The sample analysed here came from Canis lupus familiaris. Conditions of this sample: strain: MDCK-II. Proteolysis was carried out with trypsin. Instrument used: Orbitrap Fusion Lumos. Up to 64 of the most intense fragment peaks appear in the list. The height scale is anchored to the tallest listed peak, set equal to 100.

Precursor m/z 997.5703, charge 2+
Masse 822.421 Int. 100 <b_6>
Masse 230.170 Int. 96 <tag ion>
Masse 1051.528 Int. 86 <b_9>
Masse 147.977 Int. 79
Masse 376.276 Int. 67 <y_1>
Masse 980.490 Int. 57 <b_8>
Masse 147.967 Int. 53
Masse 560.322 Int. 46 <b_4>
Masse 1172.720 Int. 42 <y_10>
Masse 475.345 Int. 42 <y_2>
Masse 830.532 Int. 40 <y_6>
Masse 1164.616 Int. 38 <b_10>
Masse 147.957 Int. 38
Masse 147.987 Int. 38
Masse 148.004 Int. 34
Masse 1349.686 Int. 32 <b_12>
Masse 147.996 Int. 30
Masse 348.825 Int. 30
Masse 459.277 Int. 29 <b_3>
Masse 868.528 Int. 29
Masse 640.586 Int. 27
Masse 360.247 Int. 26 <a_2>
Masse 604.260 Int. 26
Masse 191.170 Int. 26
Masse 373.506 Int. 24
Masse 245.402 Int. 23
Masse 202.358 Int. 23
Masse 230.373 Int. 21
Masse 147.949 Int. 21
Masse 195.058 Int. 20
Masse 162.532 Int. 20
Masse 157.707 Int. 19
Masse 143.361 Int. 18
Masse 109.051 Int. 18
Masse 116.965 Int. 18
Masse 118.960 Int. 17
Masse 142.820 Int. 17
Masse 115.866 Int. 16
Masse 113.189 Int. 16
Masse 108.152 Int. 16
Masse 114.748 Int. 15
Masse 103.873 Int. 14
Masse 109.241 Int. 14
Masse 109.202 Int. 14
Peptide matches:
- (tmt)-GTATFDGTAIANAVVK(tmt) - 99%
Modified residues: a TMT 6/10/11-plex tag on the N-terminus and a TMT 6/10/11-plex tag on K16
Theoretical neutral mass: 1993.1250 Da
Bond coverage: 9 of 15
Organism: Canis lupus
Observed mass: 1993.126 Da
Stretches of unproven order: G1-A3, F5-D6, G7-T8, A11-N12, A13-V14